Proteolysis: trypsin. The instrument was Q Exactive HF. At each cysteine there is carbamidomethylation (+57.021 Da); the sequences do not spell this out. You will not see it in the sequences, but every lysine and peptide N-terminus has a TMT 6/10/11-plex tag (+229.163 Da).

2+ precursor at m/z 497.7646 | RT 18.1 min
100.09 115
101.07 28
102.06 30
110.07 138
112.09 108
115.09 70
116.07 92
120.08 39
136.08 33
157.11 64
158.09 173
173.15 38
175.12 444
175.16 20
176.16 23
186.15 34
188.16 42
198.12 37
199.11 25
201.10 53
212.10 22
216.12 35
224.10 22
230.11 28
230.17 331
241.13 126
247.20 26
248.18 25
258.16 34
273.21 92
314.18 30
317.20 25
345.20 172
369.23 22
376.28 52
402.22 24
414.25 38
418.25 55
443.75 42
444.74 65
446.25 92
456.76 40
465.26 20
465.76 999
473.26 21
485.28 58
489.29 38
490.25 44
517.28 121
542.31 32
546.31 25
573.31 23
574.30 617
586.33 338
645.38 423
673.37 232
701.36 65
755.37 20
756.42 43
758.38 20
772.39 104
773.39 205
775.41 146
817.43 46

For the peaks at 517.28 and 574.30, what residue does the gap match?
They sit 57.02 apart, and that matches glycine (G) (residue mass 57.02).

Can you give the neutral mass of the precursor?
The calculation (m/z − 1.00728) × 2 returns 993.515 Da.

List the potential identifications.
1) DTAGVM[Oxidation]R, near certain, 98%

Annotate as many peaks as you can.
p-CH4SO++: 465.76
b4: 574.30
y1: 175.12
a5: 645.38
y6-CH4SO: 586.33
intact tag: 230.17
b5: 673.37
y1-NH3: 158.09
b1: 345.20
b3: 517.28
imm(R-NH3): 112.09
b2: 446.25
y1-H2O: 157.11
y5-CH4SO: 485.28
a2: 418.25
a3: 489.29
y4-CH4SO: 414.25
y2-CH4SO: 258.16
int TAG: 230.11
a1: 317.20
a4: 546.31
int TAG-H2O: 212.10

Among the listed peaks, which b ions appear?
b1, b2, b3, b4 and b5.